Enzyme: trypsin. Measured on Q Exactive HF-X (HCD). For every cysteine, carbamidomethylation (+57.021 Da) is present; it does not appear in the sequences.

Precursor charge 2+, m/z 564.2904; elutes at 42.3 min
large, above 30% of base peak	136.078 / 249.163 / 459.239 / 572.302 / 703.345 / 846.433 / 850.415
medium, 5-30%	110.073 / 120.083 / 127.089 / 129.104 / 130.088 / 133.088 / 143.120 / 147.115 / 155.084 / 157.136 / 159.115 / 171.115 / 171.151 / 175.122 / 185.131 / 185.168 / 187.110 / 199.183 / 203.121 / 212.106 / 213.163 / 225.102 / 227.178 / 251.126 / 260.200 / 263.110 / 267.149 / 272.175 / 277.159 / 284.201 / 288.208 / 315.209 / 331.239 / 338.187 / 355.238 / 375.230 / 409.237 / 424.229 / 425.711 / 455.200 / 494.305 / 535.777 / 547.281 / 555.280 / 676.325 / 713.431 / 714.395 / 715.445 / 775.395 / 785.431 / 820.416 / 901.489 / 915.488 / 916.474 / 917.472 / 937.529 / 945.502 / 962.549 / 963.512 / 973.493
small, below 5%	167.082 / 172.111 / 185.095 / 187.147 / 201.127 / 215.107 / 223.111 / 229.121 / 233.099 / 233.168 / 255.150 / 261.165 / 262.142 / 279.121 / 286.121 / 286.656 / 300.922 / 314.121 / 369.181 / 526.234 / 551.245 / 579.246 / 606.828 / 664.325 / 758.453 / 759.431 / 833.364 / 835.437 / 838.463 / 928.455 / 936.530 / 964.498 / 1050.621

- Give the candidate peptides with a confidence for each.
  GPGMAGYYALK
P(correct): 99%

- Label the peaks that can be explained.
  - y(1), 147.115
- y(2), 260.200
- y(3), 331.239
- y(4), 494.305
- y(6), 714.395
- y(7), 785.431
- y(8), 916.474
- y(9), 973.493
- y(10)++, 535.777
- b(2), 155.084
- b(3), 212.106
- y(1)-H2O, 129.104
- y(1)-NH3, 130.088
- a(2), 127.089
- precursor-H2O++, 555.280
- imm Y, 136.078
Probable second peptide in the scan: YIFMYHPR (2+, m/z 563.79): y(1) 175.122, y(2) 272.175, b(2) 277.159, y(3) 409.237, b(3) 424.229, y(4) 572.302, y(5) 703.345, y(6) 850.415